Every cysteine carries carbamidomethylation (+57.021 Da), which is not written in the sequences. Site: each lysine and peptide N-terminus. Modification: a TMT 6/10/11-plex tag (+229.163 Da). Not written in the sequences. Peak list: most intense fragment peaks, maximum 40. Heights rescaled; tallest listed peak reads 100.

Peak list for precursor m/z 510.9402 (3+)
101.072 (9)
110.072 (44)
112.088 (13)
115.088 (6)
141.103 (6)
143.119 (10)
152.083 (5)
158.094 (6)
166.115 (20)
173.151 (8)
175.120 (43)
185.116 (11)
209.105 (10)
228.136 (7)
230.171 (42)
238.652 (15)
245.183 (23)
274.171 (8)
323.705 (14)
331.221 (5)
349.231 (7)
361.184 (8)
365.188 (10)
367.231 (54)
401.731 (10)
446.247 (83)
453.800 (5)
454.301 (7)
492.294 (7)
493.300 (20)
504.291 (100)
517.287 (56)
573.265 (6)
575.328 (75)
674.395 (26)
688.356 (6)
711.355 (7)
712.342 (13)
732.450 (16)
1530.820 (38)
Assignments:
m/z 175.12: y1+ +R
m/z 331.22: y2+ +R
m/z 166.12: y2++
m/z 517.29: y4+ +GE
m/z 365.19: y6++ +PD
m/z 367.23: b1+ +H
m/z 504.29: b2+ +H
m/z 575.33: b3+ +A
m/z 674.40: b4+ +V
m/z 401.73: b5++ +Q
m/z 158.09: y1-NH3+
m/z 711.36: y6-H2O+
m/z 712.34: y6-NH3+
m/z 1530.82: parent+
m/z 209.11: internal HA
m/z 228.14: internal VQ
m/z 101.07: imm. Q
m/z 110.07: imm. H
m/z 112.09: imm. R-NH3
m/z 230.17: cleaved tag
Hits:
- HHAVQPDGERR (near certain, 99%)
Modified residues: only the fixed ones; Calculated mass: 1529.8014 Da; Intensity explained: 68%; Organism: Cupriavidus necator; Neutral mass: 1529.799 Da

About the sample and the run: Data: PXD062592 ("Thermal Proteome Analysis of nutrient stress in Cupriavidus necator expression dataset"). Material from Cupriavidus necator H16 was analysed. Sample details: strain: H16; material: cells. Enzyme used for proteolysis: trypsin. Mass spectrometer: Q Exactive. Charge deconvolution was applied to those fragments whose charge was readable.